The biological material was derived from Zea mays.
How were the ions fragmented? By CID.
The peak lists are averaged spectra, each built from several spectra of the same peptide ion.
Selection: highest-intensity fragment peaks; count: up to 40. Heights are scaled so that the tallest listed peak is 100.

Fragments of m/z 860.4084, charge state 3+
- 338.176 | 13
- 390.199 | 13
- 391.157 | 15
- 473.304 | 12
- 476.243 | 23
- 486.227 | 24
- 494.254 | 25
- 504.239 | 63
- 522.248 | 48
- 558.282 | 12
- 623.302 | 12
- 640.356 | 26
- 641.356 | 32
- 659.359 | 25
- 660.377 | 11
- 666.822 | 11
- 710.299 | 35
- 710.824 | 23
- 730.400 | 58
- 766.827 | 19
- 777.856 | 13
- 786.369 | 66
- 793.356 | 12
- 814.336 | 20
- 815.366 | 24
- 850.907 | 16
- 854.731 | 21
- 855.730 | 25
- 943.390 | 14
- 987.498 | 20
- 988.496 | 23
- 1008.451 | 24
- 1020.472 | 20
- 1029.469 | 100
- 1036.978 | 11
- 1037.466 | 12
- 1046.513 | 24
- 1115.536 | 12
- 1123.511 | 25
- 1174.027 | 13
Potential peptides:
#1 SFSSLPSSSQPTEEQQEAADNLVK	90%
Formula: C108H171N29O44; Theoretical neutral mass: 2578.2035 Da; Intensity explained: 59%; Stretches of unproven order: S1-L5, P6-S8, S9-Q10, P11-E14, Q16-E17, A19-D20, N21-K24
Peaks accounted for: 391.157 is b4-H2O, 473.304 is y4, 494.254 is y9^2, 504.239 is b5-H2O, 522.248 is b5, 558.282 is y10^2, 641.356 is y6-H2O, 659.359 is y6, 730.400 is y7, 777.856 is y14-NH3^2, 786.369 is y14^2, 793.356 is b8, 854.731 is p-NH3^3, 987.498 is y9, 988.496 is y9 iso1, 1008.451 is b10, 1020.472 is y19-H2O^2, 1029.469 is y19^2